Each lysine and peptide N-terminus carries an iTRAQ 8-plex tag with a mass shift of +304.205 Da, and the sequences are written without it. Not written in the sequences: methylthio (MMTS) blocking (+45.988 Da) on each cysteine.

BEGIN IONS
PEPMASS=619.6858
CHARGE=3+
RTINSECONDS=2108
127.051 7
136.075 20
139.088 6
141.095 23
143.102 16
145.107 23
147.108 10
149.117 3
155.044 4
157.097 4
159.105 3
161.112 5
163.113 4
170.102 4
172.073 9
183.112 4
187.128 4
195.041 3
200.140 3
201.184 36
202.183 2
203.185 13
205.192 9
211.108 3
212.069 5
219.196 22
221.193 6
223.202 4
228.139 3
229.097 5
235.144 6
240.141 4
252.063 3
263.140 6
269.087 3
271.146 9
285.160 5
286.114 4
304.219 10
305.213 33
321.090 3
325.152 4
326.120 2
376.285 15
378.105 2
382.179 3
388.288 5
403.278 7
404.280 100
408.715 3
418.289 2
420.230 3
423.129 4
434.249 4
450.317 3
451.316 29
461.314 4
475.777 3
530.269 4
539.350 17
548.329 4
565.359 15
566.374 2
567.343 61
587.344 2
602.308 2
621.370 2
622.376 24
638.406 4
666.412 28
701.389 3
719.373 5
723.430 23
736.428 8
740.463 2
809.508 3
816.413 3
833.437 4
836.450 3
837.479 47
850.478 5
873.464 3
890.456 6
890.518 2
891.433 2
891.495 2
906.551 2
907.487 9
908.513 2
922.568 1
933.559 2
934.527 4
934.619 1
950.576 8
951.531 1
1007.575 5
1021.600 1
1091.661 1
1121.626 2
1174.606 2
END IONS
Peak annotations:
y_1: 451.316
y_2: 565.359
y_3: 622.376
y_4: 736.428
y_5: 850.478
y_6: 907.487
b_1: 404.280
b_2: 567.343
b_3: 666.412
b_4: 723.430
b_5: 837.479
b_6: 950.576
b_7: 1007.575
b_8: 1121.626
y_2-NH3: 548.329
y_5-NH3: 833.437
y_6-NH3: 890.456
y_9-NH3: 1174.606
a_1: 376.285
a_2: 539.350
a_3: 638.406
a_6: 922.568
internal VG: 157.097
internal YV-CO: 235.144
internal YV: 263.140
internal GNN: 286.114
Y immonium: 136.075
cleaved tag: 305.213
Rank 1: VYVGNLGNNGNK (0.99)
Mods: only the fixed ones
Formula: C67[13C]14H133N23[15N]2O24
Theoretical neutral mass: 1856.0366 Da
Matched intensity: 56%
Backbone bonds with an ion: 11 of 11
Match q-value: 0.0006
Protein match: Serine/arginine-rich splicing factor 3 (SRSF3, P84103)
Position in protein: 12-23
Residues the ladder does not order: none

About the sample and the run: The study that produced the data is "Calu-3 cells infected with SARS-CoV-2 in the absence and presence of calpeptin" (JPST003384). This one is from Homo sapiens. Sample details: strain: Calu-3; material: cells. Cleaved with trypsin. Measurements were performed with TripleTOF 5600 as the instrument.